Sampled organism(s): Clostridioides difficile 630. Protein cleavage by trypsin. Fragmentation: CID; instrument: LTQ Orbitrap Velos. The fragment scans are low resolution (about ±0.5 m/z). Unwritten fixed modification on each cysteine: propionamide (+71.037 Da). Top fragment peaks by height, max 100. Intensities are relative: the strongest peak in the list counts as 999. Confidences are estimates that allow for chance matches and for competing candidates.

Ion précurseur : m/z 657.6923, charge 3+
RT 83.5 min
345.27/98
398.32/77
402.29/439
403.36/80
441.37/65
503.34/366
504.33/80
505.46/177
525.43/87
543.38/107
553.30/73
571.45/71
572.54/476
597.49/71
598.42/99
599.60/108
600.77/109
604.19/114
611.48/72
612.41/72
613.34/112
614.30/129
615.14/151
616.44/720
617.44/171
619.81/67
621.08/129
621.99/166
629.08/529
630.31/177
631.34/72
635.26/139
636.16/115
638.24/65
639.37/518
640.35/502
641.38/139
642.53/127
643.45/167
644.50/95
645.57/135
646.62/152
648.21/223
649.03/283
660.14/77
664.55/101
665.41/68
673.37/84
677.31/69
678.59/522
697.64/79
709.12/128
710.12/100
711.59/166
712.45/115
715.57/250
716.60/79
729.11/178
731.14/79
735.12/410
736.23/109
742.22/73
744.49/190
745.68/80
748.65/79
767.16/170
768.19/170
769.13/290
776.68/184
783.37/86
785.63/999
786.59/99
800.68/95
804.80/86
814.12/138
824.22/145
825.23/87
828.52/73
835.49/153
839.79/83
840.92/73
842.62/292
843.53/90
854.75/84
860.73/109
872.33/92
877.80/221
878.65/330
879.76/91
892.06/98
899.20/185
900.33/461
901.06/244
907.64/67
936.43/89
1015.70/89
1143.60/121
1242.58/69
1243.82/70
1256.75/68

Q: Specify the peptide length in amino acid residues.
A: Residues: 18.

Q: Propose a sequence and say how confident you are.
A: YIDTHGLDIDLVITGGLR, almost certain

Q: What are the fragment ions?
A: 785.63 b14(2+) | 616.44 y6 | 629.08 b11(2+) | 678.59 b12(2+) | 572.54 b10(2+) | 402.29 y4 | 735.12 b13(2+) | 503.34 y5 | 842.62 b16(2+) | 715.57 y7 | 899.20 b17(2+) | 617.44 y6 13C | 814.12 b15(2+) | 1143.60 b10 | 598.42 y6-18 | 345.27 y3 | 504.33 y5 13C | 403.36 y4 13C | 716.60 y7 13C | 731.14 y14-18(2+) | 828.52 y8 | 1256.75 b11 | 619.81 b11-18(2+)

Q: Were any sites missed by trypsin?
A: Zero missed sites.

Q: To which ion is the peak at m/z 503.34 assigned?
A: You are looking at y5 at m/z 503.34, which corresponds to the last 5 residues (TGGLR), charge 1+.

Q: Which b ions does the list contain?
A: b10, b11, b12, b13, b14, b15, b16 and b17.

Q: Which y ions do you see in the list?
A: y3, y4, y5, y6, y7 and y8.